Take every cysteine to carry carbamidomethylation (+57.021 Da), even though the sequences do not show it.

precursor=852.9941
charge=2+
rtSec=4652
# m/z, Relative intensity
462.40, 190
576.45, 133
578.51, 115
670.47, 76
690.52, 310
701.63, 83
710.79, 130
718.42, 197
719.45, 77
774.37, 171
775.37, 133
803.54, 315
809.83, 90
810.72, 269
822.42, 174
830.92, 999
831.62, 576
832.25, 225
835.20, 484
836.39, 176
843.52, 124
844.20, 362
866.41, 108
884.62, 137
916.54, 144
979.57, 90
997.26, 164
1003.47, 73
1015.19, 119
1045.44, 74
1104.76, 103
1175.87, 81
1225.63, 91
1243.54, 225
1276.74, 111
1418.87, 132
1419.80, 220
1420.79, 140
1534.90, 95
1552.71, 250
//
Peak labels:
y4 462.40
y5 576.45
y6 690.52
y7 803.54
precursor-18^2 844.20
b9-18 884.62
y8 916.54
y9 1003.47
y10 1104.76
y11 1175.87
b12-18 1225.63
b12 1243.54
y12 1276.74
b15-18 1534.90
b15 1552.71
Sequence: ESVLTATSILNNPIVK[+6.0201]
Probability: 99%
Modified residues: a heavy SILAC label on K16
Formula: C69[13C]6H131N19O25
Matched intensity: 34%
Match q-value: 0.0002
Observed mass: 1703.974 Da

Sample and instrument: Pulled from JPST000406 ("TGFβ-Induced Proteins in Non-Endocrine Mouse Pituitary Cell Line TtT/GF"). Source species: Mus musculus. Sample conditions: strain: TtT/GF; material: cultured cells; silac mix: vehicle (light) and SB431542 TGFβ receptor I inhibitor (heavy); fraction: fraction 8. Protease for the digest: trypsin. Data acquired on LTQ Orbitrap. Low-resolution MS/MS; allow 0.5 m/z on fragment masses.